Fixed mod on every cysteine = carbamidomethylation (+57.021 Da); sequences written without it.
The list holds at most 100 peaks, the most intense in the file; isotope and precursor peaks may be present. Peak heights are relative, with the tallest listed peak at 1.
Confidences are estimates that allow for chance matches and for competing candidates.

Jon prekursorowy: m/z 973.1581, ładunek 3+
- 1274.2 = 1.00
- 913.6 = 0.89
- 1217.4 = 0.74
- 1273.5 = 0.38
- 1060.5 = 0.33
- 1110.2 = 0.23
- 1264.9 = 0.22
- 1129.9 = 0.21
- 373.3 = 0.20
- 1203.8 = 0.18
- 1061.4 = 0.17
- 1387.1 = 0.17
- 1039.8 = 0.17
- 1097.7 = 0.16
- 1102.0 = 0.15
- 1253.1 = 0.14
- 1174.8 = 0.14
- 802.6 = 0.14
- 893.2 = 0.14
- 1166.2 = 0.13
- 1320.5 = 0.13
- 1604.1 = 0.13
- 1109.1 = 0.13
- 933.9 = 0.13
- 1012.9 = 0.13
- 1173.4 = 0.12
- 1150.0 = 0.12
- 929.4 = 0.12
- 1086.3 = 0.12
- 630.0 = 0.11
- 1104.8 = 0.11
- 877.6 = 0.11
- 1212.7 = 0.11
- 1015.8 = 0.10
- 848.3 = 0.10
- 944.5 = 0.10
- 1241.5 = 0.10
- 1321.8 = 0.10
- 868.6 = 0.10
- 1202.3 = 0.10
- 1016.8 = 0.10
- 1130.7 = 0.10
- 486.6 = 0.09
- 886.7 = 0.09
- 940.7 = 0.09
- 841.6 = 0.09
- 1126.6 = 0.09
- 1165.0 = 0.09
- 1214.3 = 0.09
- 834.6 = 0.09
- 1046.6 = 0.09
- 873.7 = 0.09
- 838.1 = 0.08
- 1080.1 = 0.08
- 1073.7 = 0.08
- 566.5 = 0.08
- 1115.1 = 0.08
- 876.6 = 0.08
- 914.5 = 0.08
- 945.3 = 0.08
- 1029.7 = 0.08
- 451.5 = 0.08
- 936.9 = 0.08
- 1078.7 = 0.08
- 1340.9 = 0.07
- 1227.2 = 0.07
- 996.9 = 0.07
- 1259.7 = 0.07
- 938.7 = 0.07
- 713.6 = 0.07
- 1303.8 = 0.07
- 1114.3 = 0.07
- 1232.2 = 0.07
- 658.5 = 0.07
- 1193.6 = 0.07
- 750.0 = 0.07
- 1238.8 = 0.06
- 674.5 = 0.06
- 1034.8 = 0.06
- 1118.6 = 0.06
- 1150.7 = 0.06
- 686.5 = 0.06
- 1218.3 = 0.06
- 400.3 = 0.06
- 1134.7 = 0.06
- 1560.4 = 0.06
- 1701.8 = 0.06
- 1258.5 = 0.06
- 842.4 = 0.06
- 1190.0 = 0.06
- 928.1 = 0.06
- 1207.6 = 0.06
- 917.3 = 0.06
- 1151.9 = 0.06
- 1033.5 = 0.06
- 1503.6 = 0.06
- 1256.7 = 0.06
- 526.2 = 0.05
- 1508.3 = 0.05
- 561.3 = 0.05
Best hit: unassigned
Precursor neutral mass: 2916.452 Da

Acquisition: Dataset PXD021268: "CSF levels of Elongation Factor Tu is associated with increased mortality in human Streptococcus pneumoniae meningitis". The material is from Homo sapiens. For digestion, trypsin was used. MS2 spectra: CID, acquired on LTQ Orbitrap. Low-resolution MS/MS; allow 0.5 m/z on fragment masses.